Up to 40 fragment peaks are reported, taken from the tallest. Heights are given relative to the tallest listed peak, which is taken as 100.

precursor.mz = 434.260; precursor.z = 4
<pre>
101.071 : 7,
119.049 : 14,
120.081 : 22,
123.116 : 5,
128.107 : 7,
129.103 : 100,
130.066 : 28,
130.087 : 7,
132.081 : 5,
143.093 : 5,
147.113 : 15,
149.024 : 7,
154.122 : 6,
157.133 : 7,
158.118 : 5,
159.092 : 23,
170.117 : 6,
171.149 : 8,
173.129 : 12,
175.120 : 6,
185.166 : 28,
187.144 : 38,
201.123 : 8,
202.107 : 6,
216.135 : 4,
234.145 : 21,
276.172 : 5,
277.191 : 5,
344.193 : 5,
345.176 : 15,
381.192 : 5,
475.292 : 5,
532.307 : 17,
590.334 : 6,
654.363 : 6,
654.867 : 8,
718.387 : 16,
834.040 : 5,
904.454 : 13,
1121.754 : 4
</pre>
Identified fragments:
101.071: imm(Q)
120.081: imm(F)
129.103: y1-18
130.087: y1-17
147.113: y1
159.092: imm(W)
185.166: a2
216.135: y2-18
234.145: y2
344.193: y3-18
345.176: y3-17
475.292: y4
532.307: y5
654.363: y10^2+
654.867: y10^2+ M+1
718.387: y6
904.454: y7
Top hit: LVTIKFKWWGLQSK (high)
Explained intensity: 61%
Backbone bonds with an ion: 7 of 13
Protein match: Phosphatidylinositol transfer protein beta isoform (PITPNB, P48739)
Location: 195-208
Organism: Homo sapiens
Observed mass: 1733.011 Da

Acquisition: The sample originates from Homo sapiens. Proteome study of primary human endothelial cells and fibroblasts activated with interleukin 1-beta, fractionated into secreted, cytoplasmic and nuclear proteins to define cell type-specific inflammatory signatures. This dataset holds the cytoplasmic fraction of stimulated dermal fibroblasts only. Conditions of this sample: material: primary fibroblasts; treatment: interleukin 1-beta; extract: cytoplasmic fraction; method: Q Exactive, data-dependent, label-free. Digestion of the proteins employed trypsin. The spectra were recorded with HCD fragmentation.